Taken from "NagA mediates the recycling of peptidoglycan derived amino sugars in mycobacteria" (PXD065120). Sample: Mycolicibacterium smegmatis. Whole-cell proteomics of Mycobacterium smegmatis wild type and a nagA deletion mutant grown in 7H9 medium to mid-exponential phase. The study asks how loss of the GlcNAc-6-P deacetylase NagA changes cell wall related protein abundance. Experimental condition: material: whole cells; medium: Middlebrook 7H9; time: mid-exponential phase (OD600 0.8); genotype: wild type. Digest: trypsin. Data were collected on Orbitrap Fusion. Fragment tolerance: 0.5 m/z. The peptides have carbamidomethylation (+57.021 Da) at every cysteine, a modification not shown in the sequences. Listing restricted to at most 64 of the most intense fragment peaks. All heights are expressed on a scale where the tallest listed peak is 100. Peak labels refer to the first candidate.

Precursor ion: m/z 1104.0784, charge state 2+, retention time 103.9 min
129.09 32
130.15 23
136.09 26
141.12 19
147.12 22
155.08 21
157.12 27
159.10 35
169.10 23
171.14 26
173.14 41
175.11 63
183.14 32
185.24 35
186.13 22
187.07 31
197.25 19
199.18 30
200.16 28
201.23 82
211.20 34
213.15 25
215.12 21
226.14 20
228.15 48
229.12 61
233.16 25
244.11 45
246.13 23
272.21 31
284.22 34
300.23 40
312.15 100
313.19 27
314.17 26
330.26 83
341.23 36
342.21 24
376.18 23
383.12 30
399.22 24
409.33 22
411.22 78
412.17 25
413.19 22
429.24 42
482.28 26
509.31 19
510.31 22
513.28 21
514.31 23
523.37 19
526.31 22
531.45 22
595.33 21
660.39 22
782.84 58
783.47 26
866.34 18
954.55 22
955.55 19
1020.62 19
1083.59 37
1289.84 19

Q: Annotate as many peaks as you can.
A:
m/z 147.12: y1+ +K
m/z 244.11: y2+ +P
m/z 513.28: y4+ +LR
m/z 660.39: y5+ +F
m/z 954.55: y7+ +FF
m/z 1083.59: y8+ +E
m/z 782.84: y13++
m/z 229.12: b2+ +DL
m/z 330.26: b3+ +T
m/z 429.24: b4+ +V
m/z 129.09: y1-H2O+
m/z 226.14: y2-H2O+
m/z 211.20: b2-H2O+
m/z 312.15: b3-H2O+
m/z 411.22: b4-H2O+
m/z 510.31: b5-H2O+
m/z 201.23: a2+
m/z 412.17: b4-H2O+ isotope

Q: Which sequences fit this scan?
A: DLTVVDPGNNVEFFFLRPK (firm)